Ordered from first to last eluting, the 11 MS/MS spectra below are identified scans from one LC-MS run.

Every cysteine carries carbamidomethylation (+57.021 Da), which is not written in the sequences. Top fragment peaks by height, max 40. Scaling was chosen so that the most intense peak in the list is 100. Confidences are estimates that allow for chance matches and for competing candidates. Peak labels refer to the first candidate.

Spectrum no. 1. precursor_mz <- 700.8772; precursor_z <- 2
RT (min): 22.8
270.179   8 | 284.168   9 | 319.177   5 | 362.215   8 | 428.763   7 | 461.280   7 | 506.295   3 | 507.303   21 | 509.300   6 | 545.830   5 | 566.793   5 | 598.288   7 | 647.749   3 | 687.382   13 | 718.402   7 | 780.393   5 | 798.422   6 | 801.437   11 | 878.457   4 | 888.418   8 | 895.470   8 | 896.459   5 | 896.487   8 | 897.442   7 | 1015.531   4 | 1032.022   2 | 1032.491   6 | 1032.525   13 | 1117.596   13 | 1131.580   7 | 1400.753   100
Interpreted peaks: {"y2": 284.168, "y6": 598.288, "y8": 798.422, "y9": 895.470, "y10": 1032.525, "y11": 1131.580, "b3": 270.179, "b12": 1117.596, "y8-H2O": 780.393, "b9-H2O²⁺": 428.763, "precursor": 1400.753}
Assignment: LGVVHPSLADGAHK, probability 0.90
Protein's organism: Bos taurus

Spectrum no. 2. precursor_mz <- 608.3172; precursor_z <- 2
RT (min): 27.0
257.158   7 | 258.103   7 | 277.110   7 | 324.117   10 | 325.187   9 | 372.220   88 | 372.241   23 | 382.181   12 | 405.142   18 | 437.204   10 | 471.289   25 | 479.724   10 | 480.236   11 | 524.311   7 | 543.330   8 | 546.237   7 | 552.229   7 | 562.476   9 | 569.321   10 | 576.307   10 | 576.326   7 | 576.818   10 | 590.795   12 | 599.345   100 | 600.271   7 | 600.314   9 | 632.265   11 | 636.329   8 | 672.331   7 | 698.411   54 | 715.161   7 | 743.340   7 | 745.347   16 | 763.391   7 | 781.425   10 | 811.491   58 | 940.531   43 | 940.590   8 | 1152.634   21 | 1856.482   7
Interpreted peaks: {"y3": 372.220, "y4": 471.289, "y6": 599.345, "y7": 698.411, "y8": 811.491, "y9": 940.531, "b3": 405.142, "b7": 745.347, "y2-H2O": 257.158, "b5-NH3": 600.271}
Assignment: M[Oxidation]QELVGAVPQK, probability 0.99
Protein's organism: Bos taurus

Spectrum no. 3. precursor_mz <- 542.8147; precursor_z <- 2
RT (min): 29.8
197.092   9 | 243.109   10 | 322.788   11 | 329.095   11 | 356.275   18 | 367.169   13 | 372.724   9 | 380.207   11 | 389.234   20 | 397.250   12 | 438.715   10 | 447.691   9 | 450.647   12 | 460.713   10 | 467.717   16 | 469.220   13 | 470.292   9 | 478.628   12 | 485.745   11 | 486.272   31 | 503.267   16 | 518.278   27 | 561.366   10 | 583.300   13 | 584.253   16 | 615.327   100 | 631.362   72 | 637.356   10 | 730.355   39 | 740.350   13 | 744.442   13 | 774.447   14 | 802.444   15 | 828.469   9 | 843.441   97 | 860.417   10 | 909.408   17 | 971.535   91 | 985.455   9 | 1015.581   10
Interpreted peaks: {"y3": 389.234, "y4": 518.278, "y5": 615.327, "y6": 730.355, "y7": 843.441, "y8": 971.535, "y8²⁺": 486.272, "b4": 470.292}
Assignment: IKIDPELEK, probability 0.99
Protein's organism: Bos taurus

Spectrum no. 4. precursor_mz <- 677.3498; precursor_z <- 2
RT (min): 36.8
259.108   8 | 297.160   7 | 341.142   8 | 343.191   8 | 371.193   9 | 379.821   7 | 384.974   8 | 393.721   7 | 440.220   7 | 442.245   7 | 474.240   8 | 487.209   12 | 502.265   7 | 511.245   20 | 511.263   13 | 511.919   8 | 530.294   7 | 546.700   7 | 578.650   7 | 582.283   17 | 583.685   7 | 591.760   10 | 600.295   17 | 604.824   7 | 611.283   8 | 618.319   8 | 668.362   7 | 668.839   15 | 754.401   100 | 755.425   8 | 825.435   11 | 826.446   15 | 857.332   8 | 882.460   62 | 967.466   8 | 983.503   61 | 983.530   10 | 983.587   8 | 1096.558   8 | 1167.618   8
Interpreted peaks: {"y7": 754.401, "y8": 825.435, "y9": 882.460, "y10": 983.503, "y12": 1167.618, "b4": 371.193, "b7": 600.295, "b6-H2O": 511.245, "b7-H2O": 582.283, "a4": 343.191, "precursor-NH3²⁺": 668.839}
Assignment: GEALTGAPLDNAPK, probability 0.90
Protein's organism: Bos taurus

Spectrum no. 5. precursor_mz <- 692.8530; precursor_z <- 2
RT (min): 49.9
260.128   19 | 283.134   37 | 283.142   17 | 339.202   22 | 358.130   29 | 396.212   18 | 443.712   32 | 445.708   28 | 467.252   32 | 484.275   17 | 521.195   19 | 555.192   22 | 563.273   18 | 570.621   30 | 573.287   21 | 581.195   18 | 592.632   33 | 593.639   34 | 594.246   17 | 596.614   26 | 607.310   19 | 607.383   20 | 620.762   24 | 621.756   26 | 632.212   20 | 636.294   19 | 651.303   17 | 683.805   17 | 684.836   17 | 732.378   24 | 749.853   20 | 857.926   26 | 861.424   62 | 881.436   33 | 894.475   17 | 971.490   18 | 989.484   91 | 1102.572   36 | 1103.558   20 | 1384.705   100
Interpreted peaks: {"y6": 732.378, "y7": 861.424, "y8": 989.484, "y9": 1102.572, "b3": 283.142, "b8": 881.436, "y8-H2O": 971.490, "y10-NH3²⁺": 607.310, "b6-NH3": 636.294, "precursor": 1384.705, "int(PQL)": 339.202}
Assignment: GPQLQEEVESLR, probability 0.90
Protein's organism: Bos taurus

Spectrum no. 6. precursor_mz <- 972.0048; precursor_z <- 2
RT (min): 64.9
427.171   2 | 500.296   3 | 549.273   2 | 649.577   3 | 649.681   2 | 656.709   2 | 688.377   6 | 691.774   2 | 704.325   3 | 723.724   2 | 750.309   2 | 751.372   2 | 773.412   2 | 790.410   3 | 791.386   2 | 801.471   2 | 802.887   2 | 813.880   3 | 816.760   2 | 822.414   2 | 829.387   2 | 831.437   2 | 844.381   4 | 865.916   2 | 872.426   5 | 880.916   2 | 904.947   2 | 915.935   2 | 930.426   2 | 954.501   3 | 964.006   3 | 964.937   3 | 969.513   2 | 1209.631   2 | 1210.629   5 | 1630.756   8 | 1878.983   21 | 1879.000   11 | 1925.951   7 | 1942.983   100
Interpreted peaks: {"y6": 688.377, "y7": 801.471, "y11": 1209.631, "y15²⁺": 822.414, "y16²⁺": 865.916, "b8": 791.386, "y15-CH4SO²⁺": 790.410, "precursor": 1942.983}
Assignment: VISTM[Oxidation]SVGVDHLALDEIK, probability 0.90
Protein's organism: Bos taurus

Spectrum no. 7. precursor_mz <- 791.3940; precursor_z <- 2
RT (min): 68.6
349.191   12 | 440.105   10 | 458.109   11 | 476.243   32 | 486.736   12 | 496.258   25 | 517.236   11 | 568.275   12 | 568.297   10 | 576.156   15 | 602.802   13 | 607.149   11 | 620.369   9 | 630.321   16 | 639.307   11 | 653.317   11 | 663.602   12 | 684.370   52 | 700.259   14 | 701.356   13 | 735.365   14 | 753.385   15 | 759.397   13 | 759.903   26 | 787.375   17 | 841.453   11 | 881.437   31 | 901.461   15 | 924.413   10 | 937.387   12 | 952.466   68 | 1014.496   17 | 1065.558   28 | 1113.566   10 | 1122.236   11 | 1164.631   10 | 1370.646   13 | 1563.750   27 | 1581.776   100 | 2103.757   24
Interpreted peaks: {"y4": 476.243, "y5": 639.307, "y7": 881.437, "y8": 952.466, "y9": 1065.558, "y10": 1164.631, "b6": 517.236, "b7": 630.321, "b8": 701.356, "y6-NH3": 735.365, "precursor-CH4SO²⁺": 759.397, "precursor": 1581.776}
Assignment: AAAGM[Oxidation]VLAELYVSDR, probability 0.90
Protein's organism: Bos taurus

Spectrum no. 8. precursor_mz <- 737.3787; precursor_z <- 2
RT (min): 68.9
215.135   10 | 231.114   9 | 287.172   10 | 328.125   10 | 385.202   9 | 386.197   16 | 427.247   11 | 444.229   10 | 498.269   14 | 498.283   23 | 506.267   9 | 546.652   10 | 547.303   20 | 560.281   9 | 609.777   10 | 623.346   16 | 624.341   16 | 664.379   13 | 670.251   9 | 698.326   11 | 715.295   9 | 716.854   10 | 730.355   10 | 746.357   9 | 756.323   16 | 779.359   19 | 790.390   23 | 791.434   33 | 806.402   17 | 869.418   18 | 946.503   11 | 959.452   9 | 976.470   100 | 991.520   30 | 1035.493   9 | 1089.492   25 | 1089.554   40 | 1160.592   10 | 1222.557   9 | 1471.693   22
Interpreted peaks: {"y5": 547.303, "y7": 790.390, "y8": 976.470, "y9": 1089.554, "y10": 1160.592, "b4": 385.202, "b5": 498.283, "y3-H2O": 287.172, "y8-NH3": 959.452, "a2": 215.135}
Assignment: IEAAIWNEIEASK, probability 0.90
Protein's organism: Bos taurus

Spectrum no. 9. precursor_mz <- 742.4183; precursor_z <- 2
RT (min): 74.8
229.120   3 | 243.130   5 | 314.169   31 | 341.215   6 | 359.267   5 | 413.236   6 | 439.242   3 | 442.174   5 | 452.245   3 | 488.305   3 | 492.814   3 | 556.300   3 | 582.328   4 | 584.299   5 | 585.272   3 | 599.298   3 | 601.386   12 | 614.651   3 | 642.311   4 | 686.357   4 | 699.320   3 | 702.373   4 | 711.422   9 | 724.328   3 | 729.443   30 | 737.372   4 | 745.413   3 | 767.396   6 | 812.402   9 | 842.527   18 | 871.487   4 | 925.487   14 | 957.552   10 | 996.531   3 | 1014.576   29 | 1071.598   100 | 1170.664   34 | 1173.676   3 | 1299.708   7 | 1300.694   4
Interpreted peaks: {"y3": 359.267, "y4": 488.305, "y5": 601.386, "y6": 729.443, "y7": 842.527, "y8": 957.552, "y9": 1014.576, "y10": 1071.598, "y11": 1170.664, "y12": 1299.708, "b3": 314.169, "b4": 413.236, "b7": 642.311, "b10": 996.531, "b5-H2O": 452.245, "b8-H2O": 737.372, "int(LE)": 243.130}
Assignment: ALEVGGDLQLELVK, probability 0.99

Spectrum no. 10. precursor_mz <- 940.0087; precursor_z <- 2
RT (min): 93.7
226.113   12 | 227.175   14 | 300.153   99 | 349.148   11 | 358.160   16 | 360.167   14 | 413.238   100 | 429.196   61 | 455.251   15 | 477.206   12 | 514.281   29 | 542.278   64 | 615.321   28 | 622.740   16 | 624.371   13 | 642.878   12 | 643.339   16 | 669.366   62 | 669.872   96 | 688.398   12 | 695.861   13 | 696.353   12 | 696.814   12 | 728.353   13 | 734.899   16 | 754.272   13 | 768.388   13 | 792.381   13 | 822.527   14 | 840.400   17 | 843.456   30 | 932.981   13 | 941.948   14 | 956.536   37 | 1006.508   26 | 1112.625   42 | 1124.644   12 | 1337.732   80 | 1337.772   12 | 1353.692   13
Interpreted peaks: {"y5": 643.339, "y7": 843.456, "y8": 956.536, "y10": 1112.625, "y13": 1337.732, "y13²⁺": 669.366, "b3": 300.153, "b4": 413.238, "b5": 542.278, "b7": 696.353, "a5": 514.281, "int(LL)": 227.175, "y13²⁺ isotope": 669.872}
Assignment: DALLEPGAGVLSIYYLGK, probability 0.90
Protein's organism: Bos taurus

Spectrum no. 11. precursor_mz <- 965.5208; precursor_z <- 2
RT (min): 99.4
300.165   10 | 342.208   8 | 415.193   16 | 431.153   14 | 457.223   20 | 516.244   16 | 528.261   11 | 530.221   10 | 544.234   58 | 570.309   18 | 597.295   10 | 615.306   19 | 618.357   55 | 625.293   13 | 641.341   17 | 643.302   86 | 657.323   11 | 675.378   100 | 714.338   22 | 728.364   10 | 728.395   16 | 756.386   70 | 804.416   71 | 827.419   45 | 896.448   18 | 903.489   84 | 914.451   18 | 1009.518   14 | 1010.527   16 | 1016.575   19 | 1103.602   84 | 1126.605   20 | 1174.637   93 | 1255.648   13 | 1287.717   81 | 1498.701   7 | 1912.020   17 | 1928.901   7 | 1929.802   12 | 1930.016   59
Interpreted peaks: {"y5": 618.357, "y6": 675.378, "y7": 804.416, "y8": 903.489, "y9": 1016.575, "y10": 1103.602, "y11": 1174.637, "y12": 1287.717, "b2": 300.165, "b3": 415.193, "b4": 544.234, "b5": 643.302, "b6": 756.386, "b7": 827.419, "b8": 914.451, "b10": 1126.605, "b11": 1255.648, "b5-H2O": 625.293, "b8-H2O": 896.448, "b9-H2O": 1009.518, "a4": 516.244, "a5": 615.306, "a6": 728.395, "precursor": 1930.016, "int(WDE)": 431.153, "int(DEVL)": 457.223, "int(WDEV)": 530.221, "b9-H2O isotope": 1010.527}
Assignment: LWDEVLASLVEGPNFLK, probability 0.90
Protein's organism: Bos taurus

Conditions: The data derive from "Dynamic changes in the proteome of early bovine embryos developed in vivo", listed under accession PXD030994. Origin (species): Bos taurus. Protease used: trypsin. Data acquired on timsTOF Pro.